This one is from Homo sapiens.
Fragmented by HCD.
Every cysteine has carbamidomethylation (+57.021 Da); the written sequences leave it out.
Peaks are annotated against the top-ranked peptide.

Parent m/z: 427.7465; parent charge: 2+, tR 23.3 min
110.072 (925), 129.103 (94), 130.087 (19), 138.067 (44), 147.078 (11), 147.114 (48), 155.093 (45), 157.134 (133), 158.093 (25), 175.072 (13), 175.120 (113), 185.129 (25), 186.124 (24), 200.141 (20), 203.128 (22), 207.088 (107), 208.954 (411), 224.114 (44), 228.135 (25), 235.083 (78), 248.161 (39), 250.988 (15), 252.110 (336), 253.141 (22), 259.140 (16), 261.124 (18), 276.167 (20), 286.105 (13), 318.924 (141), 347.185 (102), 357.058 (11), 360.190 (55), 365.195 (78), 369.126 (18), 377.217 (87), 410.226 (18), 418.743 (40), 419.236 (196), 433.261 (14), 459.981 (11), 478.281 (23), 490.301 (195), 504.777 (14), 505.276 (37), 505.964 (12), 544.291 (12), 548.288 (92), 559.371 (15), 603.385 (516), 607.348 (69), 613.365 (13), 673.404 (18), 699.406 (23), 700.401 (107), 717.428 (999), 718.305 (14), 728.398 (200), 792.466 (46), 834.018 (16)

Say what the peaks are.
717.428 y6
110.072 immonium H
603.385 y5
252.110 b2
419.236 precursor-17(2+)
490.301 y4
175.120 y1
700.401 y6-17
347.185 b3-18
377.217 y3
235.083 b2-17
365.195 b3
360.190 y3-17
224.114 a2
418.743 precursor-18(2+)
228.135 internal-NL
158.093 y1-17
478.281 b4
276.167 y2
200.141 internal-NL-28
259.140 y2-17

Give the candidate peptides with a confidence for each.
HNLLTTR (0.99)

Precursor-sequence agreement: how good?
The theoretical value, m/z 427.7458, yields a relative error of +1.7 ppm.